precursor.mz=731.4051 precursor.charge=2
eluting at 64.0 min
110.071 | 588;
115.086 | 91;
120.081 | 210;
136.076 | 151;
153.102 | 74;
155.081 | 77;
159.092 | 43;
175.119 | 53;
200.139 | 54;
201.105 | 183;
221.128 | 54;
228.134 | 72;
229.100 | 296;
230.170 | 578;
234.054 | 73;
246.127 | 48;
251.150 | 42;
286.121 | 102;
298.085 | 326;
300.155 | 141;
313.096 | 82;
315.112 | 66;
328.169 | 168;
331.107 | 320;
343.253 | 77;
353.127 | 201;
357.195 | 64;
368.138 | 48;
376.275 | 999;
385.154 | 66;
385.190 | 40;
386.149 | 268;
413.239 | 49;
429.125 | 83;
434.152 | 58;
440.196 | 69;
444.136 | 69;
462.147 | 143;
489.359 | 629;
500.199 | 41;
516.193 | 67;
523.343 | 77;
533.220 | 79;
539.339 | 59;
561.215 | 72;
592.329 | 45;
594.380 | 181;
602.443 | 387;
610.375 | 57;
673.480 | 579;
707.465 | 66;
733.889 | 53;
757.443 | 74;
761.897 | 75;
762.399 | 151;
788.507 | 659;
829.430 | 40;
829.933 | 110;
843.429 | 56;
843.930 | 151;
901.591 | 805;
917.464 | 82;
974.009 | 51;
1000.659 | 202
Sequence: C[+57.0215]GPM[+15.9949]VLDALIK[+229.1629]
Match confidence: 0.90
Could also be: C[+57.0215]GP[+15.9949]MVLDALIK[+229.1629], probability 0.10
The doubt is over which residue is modified.
Mods: carbamidomethylation on C1, oxidation on M4 and a TMT 6/10/11-plex tag on K11
Protein's organism: Mus musculus
Assigned peaks for the leading candidate:
376.275 → y1
901.591 → y6
788.507 → y5
489.359 → y2
673.480 → y4
230.170 → cleaved tag
602.443 → y3
1000.659 → y7
462.147 → b4
300.155 → internal LDA
533.220 → a5
155.081 → internal GP
561.215 → b5
444.136 → b4-18
315.112 → b3
434.152 → a4
413.239 → internal LDAL

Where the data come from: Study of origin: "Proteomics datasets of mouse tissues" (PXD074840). The sample material stems from Mus musculus. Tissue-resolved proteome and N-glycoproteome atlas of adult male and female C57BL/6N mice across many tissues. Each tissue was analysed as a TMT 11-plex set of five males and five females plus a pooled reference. enzyme=trypsin. Mass spectrometer Orbitrap Exploris 240, fragmentation HCD.